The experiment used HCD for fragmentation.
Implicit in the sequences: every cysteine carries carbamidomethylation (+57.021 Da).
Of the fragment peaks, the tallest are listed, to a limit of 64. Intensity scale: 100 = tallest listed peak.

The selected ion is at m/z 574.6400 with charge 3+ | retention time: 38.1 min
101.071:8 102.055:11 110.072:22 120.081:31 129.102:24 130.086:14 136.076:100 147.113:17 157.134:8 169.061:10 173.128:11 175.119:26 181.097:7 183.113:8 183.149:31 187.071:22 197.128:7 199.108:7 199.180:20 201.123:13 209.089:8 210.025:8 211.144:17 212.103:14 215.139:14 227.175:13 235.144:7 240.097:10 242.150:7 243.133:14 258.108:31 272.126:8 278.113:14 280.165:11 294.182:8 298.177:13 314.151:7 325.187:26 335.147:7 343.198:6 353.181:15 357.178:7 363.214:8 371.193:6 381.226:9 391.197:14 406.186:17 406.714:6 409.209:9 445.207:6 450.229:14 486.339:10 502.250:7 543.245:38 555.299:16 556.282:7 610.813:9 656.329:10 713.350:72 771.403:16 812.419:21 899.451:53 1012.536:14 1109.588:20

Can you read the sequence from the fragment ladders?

The precursor sits at m/z 574.6400 with charge 3+, so the neutral mass is 1720.898 Da.

y ladder, read from the C-terminal end, beginning with water plus a proton (19.018):
y1 175.119: +156.101 = R
y2 335.147: +160.028 = C(+57.02)
y3 406.186: +71.039 = A
y4 543.245: +137.059 = H
y5 656.329: +113.084 = L/I
y6 713.350: +57.021 = G
y7 812.419: +99.069 = V
y8 899.451: +87.032 = S
y9 1012.536: +113.085 = L/I
y10 1109.588: +97.052 = P
Delta (MH+ - last y): 612.32 = unidentified residues

Start at 1.007 (a proton) and follow the b series from the N-terminus:
b(n) 187.071: +186.064 = possibly W, or A + D, or E + G (order not shown)
b(n) 258.108: +71.037 = A
b(n) 371.193: +113.085 = L/I

Across the two ladders, b 371.193 to the complement of y 1109.588: 242.13 = possibly E + L/I, or K + N (order not shown)

Result: [186.064]AL[242.13]PLSVGLHACR, incomplete where a mass is shown. Any L could be I.

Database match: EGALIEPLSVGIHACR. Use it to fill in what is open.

186.064 Da is EG, whose residues add up to 186.064.
242.13 Da is IE, whose residues add up to 242.127.
The whole peptide comes to 1720.893 Da, against 1720.898 measured.

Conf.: 0.99
Interpreted peaks: 102.055 (a1); 110.072 (Imm-H); 169.061 (b2-18); 173.128 (internal-LS-28); 175.119 (y1); 183.113 (internal-LS-18); 183.149 (internal-PL-28); 187.071 (b2); 199.180 (internal-LI-28); 201.123 (internal-LS); 211.144 (internal-PL); 215.139 (internal-IE-28); 227.175 (internal-LI); 240.097 (b3-18); 242.150 (internal-GAL); 243.133 (internal-IE); 258.108 (b3); 272.126 (y4^2); 280.165 (internal-PLS-18); 298.177 (internal-PLS); 335.147 (y2); 343.198 (a4); 353.181 (b4-18); 357.178 (y6^2); 371.193 (b4); 406.186 (y3); 406.714 (y7^2); 450.229 (y8^2); 543.245 (y4); 555.299 (y10^2); 610.813 (y11-18^2); 656.329 (y5); 713.350 (y6); 812.419 (y7); 899.451 (y8); 1012.536 (y9); 1109.588 (y10)